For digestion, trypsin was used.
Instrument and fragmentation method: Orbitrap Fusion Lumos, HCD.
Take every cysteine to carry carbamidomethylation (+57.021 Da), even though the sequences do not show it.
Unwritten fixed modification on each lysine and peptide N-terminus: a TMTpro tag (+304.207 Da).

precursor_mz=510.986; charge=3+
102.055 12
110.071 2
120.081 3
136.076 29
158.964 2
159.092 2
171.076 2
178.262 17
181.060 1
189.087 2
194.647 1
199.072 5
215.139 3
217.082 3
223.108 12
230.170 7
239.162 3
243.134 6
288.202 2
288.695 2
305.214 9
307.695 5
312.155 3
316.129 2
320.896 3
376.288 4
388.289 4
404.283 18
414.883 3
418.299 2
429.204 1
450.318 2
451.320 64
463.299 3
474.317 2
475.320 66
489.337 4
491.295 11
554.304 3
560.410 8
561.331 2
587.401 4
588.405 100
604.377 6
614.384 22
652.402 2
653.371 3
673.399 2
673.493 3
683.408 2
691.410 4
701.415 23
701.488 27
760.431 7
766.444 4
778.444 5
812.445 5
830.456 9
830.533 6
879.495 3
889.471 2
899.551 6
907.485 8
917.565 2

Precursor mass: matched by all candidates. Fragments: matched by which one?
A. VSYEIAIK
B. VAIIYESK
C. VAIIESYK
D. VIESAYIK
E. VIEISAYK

Option C. Matched b and y ions by option: 2 for A, 6 for B, 11 for C, 2 for D and 5 for E.

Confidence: firm
What each peak is: 102.06: immonium E | 136.08: immonium Y | 189.09: internal ES-CO | 199.07: internal ES-H2O | 215.14: internal IE-CO | 217.08: internal ES | 243.13: internal IE | 305.21: intact tag | 307.70: y2++ | 376.29: a1 | 404.28: b1 | 451.32: y1 | 475.32: b2 | 560.41: a3 | 588.41: b3 | 614.38: y2 | 673.49: a4 | 683.41: y3-H2O | 701.42: y3 | 701.49: b4 | 812.45: y4-H2O | 830.46: y4 | 830.53: b5 | 899.55: b6-H2O | 917.57: b6